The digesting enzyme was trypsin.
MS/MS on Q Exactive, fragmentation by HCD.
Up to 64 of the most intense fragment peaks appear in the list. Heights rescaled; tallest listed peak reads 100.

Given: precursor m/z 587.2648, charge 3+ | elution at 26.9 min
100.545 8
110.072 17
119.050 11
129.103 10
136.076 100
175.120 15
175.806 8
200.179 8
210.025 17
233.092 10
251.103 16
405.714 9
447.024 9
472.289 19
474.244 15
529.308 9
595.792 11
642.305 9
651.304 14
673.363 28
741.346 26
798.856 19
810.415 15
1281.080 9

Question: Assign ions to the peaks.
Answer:
y1: 175.120
y5: 529.308
y7: 673.363
y8: 810.415
y8^2: 405.714
y9^2: 474.244
y11^2: 595.792
y13^2: 741.346
y14^2: 798.856
y12-NH3^2: 651.304
a2: 251.103
imm H: 110.072
imm Y: 136.076

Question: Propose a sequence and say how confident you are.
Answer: YDYQQDHHSGPASVR
Probability correct: 99%
Other possibilities: none

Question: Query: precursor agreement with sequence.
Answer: Theory gives m/z 587.2643; the error is then +0.9 ppm.

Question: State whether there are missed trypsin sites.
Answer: No, none.

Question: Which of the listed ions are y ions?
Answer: y1, y5, y7, y8, y9, y11, y13 and y14.